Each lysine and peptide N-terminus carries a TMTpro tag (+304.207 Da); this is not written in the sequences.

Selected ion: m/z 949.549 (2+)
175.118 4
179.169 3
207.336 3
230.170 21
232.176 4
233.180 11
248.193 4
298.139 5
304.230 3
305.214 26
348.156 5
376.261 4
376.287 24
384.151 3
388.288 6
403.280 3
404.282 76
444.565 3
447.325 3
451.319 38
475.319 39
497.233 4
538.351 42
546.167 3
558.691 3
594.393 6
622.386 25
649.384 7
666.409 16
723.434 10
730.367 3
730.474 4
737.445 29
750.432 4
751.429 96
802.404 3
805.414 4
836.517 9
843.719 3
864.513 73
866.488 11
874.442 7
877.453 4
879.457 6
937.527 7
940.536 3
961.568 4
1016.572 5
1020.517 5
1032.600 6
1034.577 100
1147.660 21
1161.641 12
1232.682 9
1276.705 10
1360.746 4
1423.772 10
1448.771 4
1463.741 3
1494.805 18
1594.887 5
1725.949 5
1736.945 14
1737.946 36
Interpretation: VAFELPAEAQSK 99%
Mods: only the fixed ones
Elemental formula: C74[13C]14H142N16[15N]4O25
Intensity explained: 80%
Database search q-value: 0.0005
Protein: Pyruvate dehydrogenase E1 component subunit beta, mitochondrial (Pdhb, Q9D051)
Taxon: Mus musculus
Precursor neutral mass: 1897.083 Da
Peptide ends: one end was not made by the enzyme
Order not shown by the fragments: none
Annotation: 298.139 int(PAE), 305.214 tag ion, 348.156 int(AFE), 376.287 a1, 404.282 b1, 447.325 a2, 451.319 y1, 475.319 b2, 497.233 int(PAEAQ), 538.351 y2, 594.393 a3, 622.386 b3, 649.384 y3-17, 666.409 y3, 723.434 a4, 737.445 y4, 751.429 b4, 836.517 a5, 864.513 b5, 866.488 y5, 937.527 y6, 940.536 parent-18^2, 961.568 b6, 1016.572 y7-18, 1032.600 b7, 1034.577 y7, 1147.660 y8, 1161.641 b8, 1232.682 b9, 1276.705 y9, 1360.746 b10, 1423.772 y10, 1494.805 y11

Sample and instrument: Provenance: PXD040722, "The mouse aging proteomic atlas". Taxonomy: Mus musculus. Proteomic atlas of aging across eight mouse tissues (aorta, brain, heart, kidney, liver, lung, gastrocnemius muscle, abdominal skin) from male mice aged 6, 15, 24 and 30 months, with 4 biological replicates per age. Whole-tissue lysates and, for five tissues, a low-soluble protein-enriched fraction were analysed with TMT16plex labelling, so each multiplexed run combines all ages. Experimental condition: strain: C57BL/6J; genotype: wild type; mixed in run: ages 6, 15, 24 and 30 months. The sample was digested using trypsin. MS/MS acquired on Orbitrap Fusion Lumos.